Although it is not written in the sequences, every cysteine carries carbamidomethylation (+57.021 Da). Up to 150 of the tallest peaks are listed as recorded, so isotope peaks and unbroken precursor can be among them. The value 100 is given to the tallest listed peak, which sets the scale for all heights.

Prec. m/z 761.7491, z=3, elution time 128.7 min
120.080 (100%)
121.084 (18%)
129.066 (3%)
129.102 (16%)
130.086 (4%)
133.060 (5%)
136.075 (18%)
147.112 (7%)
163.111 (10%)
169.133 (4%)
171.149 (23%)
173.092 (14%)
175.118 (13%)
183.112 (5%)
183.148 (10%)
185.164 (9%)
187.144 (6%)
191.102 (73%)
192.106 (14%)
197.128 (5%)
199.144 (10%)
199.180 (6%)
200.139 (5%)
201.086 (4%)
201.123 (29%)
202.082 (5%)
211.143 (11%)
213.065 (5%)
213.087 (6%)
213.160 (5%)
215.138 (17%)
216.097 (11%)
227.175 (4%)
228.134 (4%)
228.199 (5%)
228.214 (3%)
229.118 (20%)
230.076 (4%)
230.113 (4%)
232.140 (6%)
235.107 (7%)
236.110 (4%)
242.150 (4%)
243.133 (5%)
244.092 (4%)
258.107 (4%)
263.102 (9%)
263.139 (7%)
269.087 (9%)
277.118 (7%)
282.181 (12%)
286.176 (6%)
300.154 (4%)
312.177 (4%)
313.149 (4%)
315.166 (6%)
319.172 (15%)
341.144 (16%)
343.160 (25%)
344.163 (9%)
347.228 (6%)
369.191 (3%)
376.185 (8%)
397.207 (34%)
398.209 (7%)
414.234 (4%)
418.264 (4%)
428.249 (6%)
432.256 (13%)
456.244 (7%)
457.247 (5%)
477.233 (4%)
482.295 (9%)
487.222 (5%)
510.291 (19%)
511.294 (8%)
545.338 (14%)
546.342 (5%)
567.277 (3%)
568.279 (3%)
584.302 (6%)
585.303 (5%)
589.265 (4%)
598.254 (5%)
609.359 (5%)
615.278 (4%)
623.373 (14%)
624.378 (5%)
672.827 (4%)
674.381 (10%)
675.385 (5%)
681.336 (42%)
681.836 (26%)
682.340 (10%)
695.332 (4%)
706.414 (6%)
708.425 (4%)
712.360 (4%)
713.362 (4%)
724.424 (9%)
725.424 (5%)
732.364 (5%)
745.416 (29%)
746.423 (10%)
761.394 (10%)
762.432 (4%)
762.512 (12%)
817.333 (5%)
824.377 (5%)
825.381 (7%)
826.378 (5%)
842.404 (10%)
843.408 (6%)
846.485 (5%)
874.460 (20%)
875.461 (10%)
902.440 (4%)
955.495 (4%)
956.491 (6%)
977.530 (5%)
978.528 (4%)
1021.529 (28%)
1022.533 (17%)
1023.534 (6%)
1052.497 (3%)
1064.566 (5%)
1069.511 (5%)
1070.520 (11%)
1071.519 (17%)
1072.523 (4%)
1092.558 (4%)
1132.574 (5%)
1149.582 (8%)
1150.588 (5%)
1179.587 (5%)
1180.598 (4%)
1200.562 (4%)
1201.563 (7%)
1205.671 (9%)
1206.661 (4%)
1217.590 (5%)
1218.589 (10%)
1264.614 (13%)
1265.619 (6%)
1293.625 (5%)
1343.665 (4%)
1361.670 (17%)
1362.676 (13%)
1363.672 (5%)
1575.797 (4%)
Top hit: VVPLADIITPN[Deamidated]QFEAELLSGR
ID confidence: 90%
Competing matches: VVPLADIITPNQ[Deamidated]FEAELLSGR (confidence 5%)
Mods: deamidation on N11 | Formula: C103H167N25O33 | Theoretical neutral mass: 2282.2158 Da | Cleavages seen: 14 of 20 | Taxon: Homo sapiens | Observed mass: 2282.225 Da
Identified fragments for the first candidate: 175.12 (y1) | 232.14 (y2) | 319.17 (y3) | 432.26 (y4) | 545.34 (y5) | 674.38 (y6) | 745.42 (y7) | 874.46 (y8) | 1021.53 (y9) | 1149.58 (y10) | 1264.61 (y11) | 1361.67 (y12) | 681.34 (y12 2+) | 1575.80 (y14) | 199.14 (b2) | 708.43 (b7) | 1343.67 (y12-H2O) | 672.83 (y12-NH3 2+) | 171.15 (a2) | 282.18 (PLA internal) | 300.15 (LAD internal) | 341.14 (PN[Deamidated]Q internal) | 397.21 (PLAD internal) | 510.29 (PLADI internal) | 623.37 (PLADII internal) | 120.08 (immonium F) | 121.08 (immonium F isotope) | 398.21 (PLAD internal isotope) | 511.29 (PLADI internal isotope) | 546.34 (y5 isotope) | 624.38 (PLADII internal isotope) | 675.39 (y6 isotope) | 681.84 (y12 2+ isotope) | 682.34 (y12 2+ 2nd isotope) | 746.42 (y7 isotope) | 875.46 (y8 isotope) | 1022.53 (y9 isotope) | 1023.53 (y9 2nd isotope) | 1150.59 (y10 isotope) | 1265.62 (y11 isotope) | 1362.68 (y12 isotope) | 1363.67 (y12 2nd isotope)

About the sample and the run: Species: Homo sapiens. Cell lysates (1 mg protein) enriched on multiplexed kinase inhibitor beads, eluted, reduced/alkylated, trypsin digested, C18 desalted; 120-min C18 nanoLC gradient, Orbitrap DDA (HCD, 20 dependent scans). Sample conditions: strain: MOLM-14; material: cells; genotype: NRAS G12C; extract: multiplexed kinase inhibitor bead enrichment. The peptides come from proteins digested with trypsin. Precursors were fragmented using HCD; instrument: Q Exactive HF.